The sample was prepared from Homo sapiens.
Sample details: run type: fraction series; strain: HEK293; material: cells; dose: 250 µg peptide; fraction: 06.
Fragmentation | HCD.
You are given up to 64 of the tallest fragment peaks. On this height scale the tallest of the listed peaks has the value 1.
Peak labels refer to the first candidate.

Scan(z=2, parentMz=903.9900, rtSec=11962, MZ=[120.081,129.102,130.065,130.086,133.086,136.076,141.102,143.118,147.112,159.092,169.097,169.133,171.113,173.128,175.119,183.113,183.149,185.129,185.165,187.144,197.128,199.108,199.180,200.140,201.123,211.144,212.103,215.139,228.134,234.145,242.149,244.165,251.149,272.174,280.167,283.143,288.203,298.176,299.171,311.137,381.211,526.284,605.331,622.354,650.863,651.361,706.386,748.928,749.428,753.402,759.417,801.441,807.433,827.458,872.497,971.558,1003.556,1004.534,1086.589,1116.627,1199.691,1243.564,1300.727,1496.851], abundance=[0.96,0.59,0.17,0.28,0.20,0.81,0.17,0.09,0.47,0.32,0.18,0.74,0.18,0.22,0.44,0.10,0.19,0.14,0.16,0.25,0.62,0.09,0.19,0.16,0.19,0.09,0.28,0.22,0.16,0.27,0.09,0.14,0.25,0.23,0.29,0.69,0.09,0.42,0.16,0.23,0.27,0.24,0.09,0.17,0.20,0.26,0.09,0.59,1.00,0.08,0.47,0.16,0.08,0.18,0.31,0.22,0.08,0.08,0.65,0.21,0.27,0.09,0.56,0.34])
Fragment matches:
- immonium F, 120.08
- y1-H2O, 129.10
- y1-NH3, 130.09
- immonium Y, 136.08
- y1, 147.11
- PV-CO internal, 169.13
- VT-CO internal, 173.13
- VT-H2O internal, 183.11
- TL-CO internal, 187.14
- PV internal, 197.13
- VT internal, 201.12
- TL internal, 215.14
- y2, 234.15
- QI internal, 242.15
- LH internal, 251.15
- PVT-H2O internal, 280.17
- a2, 283.14
- PVT internal, 298.18
- b2, 311.14
- y3, 381.21
- PVTLD internal, 526.28
- y5-NH3, 605.33
- y5, 622.35
- y11++, 650.86
- y11++ isotope, 651.36
- y13++, 748.93
- y13++ isotope, 749.43
- y6, 759.42
- y7, 872.50
- y8, 971.56
- y9, 1086.59
- y10, 1199.69
- y11, 1300.73
- y13, 1496.85
Possible peptides:
* FYPVTLDVLHQIFSK (0.99)
Mods: none | Theoretical neutral mass: 1805.9716 Da | Precursor mass error: -3.4 ppm | Intensity explained: 73% | Bond coverage: 11 of 14 | Measured neutral mass: 1805.965 Da | Order taken from the database: F1-Y2, P3-V4, Q11-I12